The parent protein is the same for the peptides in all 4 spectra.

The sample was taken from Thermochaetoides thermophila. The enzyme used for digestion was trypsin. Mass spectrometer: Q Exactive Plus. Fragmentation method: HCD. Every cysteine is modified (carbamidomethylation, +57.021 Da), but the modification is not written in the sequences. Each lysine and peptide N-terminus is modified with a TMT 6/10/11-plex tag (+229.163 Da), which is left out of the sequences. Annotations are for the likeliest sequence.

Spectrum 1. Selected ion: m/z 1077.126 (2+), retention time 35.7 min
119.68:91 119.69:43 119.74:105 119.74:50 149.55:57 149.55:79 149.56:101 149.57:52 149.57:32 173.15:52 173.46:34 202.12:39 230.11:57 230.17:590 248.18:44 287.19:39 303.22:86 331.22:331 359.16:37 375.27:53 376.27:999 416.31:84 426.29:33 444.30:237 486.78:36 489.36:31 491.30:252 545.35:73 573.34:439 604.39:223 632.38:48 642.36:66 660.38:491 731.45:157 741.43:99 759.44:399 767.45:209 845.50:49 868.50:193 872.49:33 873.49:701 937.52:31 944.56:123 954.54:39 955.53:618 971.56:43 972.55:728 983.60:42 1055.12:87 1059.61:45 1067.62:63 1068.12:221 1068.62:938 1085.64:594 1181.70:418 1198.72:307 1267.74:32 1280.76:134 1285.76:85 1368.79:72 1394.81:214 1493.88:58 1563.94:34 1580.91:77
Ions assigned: 230.17 intact tag; 303.22 a1; 331.22 b1; 376.27 y1; 416.31 a2; 426.29 b2-H2O; 444.30 b2; 491.30 y2; 545.35 a3; 573.34 b3; 604.39 y3; 632.38 a4; 642.36 b4-H2O; 660.38 b4; 731.45 a5; 741.43 b5-H2O; 759.44 b5; 767.45 y4; 845.50 a6; 868.50 y5; 873.49 b6; 937.52 y6-H2O; 944.56 a7; 954.54 b7-H2O; 955.53 y6; 972.55 b7; 1067.62 b8-H2O; 1068.12 p-H2O(2+); 1068.62 y7; 1085.64 b8; 1181.70 y8; 1198.72 b9; 1267.74 b10-H2O; 1280.76 y9; 1285.76 b10; 1368.79 b11-H2O; 1394.81 y10; 1493.88 y11; 1580.91 y12
Shortlist:
1) TIESVNVIISTYLDK [near certain]

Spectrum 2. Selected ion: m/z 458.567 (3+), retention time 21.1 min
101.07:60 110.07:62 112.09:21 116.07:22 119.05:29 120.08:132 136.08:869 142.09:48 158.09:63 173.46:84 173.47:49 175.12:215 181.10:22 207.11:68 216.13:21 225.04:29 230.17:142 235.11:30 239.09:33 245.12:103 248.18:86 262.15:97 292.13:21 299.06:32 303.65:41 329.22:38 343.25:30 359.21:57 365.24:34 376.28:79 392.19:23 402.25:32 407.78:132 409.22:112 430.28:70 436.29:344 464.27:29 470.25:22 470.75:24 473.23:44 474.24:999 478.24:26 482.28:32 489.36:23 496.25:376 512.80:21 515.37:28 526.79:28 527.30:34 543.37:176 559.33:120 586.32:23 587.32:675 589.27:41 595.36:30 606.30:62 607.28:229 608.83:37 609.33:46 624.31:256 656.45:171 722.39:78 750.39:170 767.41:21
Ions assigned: 101.07 Q immonium; 112.09 R-NH3 immonium; 120.08 F immonium; 136.08 Y immonium; 158.09 y1-NH3; 175.12 y1; 207.11 internal SF-CO; 230.17 intact tag; 235.11 internal SF; 245.12 y2-NH3; 262.15 y2; 292.13 internal YQ; 303.65 y5-H2O(2+); 359.21 b1; 392.19 y3-NH3; 409.22 y3; 474.24 b2; 478.24 y4-H2O; 496.25 y4; 559.33 a3; 587.32 b3; 606.30 y5-H2O; 607.28 y5-NH3; 624.31 y5; 722.39 a4; 750.39 b4
Shortlist:
1) EDLYQSFSR [near certain]

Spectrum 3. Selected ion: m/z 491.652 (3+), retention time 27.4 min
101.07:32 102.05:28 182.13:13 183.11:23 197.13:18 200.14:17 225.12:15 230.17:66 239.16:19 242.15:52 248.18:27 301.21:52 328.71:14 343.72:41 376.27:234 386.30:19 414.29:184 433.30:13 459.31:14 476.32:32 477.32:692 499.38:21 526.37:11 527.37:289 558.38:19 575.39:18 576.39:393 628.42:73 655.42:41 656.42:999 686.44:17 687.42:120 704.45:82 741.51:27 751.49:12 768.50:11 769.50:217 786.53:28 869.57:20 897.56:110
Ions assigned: 101.07 Q immonium; 102.05 E immonium; 230.17 intact tag; 239.16 y2(2+); 242.15 internal LQ; 301.21 b1; 343.72 y4-H2O(2+); 376.27 y1; 386.30 a2; 414.29 b2; 459.31 y2-H2O; 477.32 y2; 499.38 a3; 527.37 b3; 558.38 y3-H2O; 576.39 y3; 628.42 a4; 656.42 b4; 686.44 y4-H2O; 687.42 y4-NH3; 704.45 y4; 741.51 a5; 751.49 b5-H2O; 769.50 b5; 869.57 a6; 897.56 b6
Shortlist:
1) ALLELQVTK [near certain]

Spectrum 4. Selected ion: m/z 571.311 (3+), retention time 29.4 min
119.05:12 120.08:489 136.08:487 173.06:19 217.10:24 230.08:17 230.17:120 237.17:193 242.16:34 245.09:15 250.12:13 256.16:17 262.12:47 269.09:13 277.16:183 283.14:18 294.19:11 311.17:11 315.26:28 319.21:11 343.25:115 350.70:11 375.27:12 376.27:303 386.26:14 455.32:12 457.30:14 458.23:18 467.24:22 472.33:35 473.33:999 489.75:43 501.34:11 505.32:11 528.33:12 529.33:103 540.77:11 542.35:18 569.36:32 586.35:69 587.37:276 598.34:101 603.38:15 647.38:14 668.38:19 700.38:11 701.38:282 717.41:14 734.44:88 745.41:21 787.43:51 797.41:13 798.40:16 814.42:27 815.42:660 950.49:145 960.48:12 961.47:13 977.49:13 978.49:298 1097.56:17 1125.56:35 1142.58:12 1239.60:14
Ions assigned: 120.08 F immonium; 136.08 Y immonium; 173.06 internal GD; 230.08 internal DN; 230.17 intact tag; 237.17 y2(2+); 262.12 internal FN; 294.19 y3(2+); 315.26 a1; 343.25 b1; 376.27 y1; 455.32 y2-H2O; 473.33 y2; 501.34 a2; 529.33 b2; 569.36 y3-H2O; 586.35 b3; 587.37 y3; 701.38 b4; 717.41 y4-NH3; 734.44 y4; 787.43 a5; 797.41 b5-H2O; 798.40 b5-NH3; 815.42 b5; 950.49 a6; 960.48 b6-H2O; 961.47 b6-NH3; 978.49 b6; 1097.56 a7; 1125.56 b7; 1239.60 b8
Shortlist:
1) LWGDNYFNPK [near certain]

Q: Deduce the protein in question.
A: Elongation factor 2 (CTHT_0033570, G0S5T7, Chaetomium thermophilum).

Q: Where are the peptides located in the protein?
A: ALLELQVTK (165-173), EDLYQSFSR (174-182), TIESVNVIISTYLDK (183-197), LWGDNYFNPK (246-255).

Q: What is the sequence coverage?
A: 43 of 845 residues, which is 5%.